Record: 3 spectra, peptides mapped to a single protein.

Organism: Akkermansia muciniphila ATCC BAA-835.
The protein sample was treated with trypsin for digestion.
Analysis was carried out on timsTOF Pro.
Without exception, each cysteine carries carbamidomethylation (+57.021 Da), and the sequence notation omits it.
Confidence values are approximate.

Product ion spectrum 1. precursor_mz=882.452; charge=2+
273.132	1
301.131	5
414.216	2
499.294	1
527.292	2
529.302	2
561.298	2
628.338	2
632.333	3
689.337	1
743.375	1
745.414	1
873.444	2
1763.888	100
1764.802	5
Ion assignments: [(561.298, "y5"), (632.333, "y6"), (745.414, "y7"), (301.131, "b2"), (414.216, "b3"), (527.292, "b4"), (628.338, "b5"), (743.375, "b6"), (273.132, "a2"), (873.444, "p-H2O^2"), (1763.888, "p")]
Hits:
#1 HYLITDEFIAVASER (99%)

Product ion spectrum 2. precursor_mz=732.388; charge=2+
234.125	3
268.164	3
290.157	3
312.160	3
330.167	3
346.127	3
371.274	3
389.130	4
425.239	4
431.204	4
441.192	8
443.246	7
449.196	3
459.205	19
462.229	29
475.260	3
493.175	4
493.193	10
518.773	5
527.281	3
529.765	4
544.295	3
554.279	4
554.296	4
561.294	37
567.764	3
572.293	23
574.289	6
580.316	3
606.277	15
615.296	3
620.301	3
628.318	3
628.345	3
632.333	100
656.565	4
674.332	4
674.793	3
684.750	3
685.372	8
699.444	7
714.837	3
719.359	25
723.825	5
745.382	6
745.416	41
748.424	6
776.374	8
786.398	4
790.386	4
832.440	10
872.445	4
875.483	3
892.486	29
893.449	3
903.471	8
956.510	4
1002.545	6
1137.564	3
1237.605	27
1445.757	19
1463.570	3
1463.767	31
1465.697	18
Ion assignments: [(462.229, "y4"), (561.294, "y5"), (632.333, "y6"), (745.416, "y7"), (892.486, "y8"), (1237.605, "y11"), (443.246, "b4"), (572.293, "b5"), (719.359, "b6"), (832.440, "b7"), (903.471, "b8"), (1002.545, "b9"), (425.239, "b4-H2O"), (554.279, "b5-H2O"), (544.295, "a5"), (875.483, "a8"), (1463.767, "p"), (330.167, "internal ITD"), (459.205, "internal ITDE"), (493.193, "internal TDEF")]
Hits:
#1 LITDEFIAVASER (99%)

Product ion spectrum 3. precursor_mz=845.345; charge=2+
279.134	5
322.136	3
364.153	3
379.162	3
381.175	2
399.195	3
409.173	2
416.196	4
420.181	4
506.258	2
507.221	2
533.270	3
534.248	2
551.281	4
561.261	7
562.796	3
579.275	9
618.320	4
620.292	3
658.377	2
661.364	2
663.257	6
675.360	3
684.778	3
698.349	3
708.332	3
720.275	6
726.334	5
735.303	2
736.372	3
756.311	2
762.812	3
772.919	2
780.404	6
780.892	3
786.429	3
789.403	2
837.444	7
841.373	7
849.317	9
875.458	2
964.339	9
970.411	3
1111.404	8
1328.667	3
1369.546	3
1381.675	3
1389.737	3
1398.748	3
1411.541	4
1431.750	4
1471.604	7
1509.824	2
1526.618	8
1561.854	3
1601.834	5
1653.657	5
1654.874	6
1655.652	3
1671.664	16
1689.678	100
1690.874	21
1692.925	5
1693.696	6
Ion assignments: [(279.134, "y2"), (416.196, "y3"), (663.257, "y5"), (720.275, "y6"), (849.317, "y7"), (964.339, "y8"), (1111.404, "y9"), (684.778, "y12^2"), (735.303, "y13^2"), (1526.618, "y14"), (322.136, "b3"), (409.173, "b4"), (579.275, "b6"), (726.334, "b7"), (841.373, "b8"), (970.411, "b9"), (1411.541, "b13"), (561.261, "b6-H2O"), (708.332, "b7-H2O"), (381.175, "a4"), (551.281, "a6"), (698.349, "a7"), (1689.678, "p")]
Hits:
#1 YGTSGLFDEGSCHPY (99%)

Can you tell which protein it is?
Glutamine amidotransferase class-II (Amuc_0458, B2UNI4).

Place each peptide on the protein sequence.
YGTSGLFDEGSCHPY (124-138), HYLITDEFIAVASER (261-275), LITDEFIAVASER (263-275).

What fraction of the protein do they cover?
Coverage 5% (30/639 residues).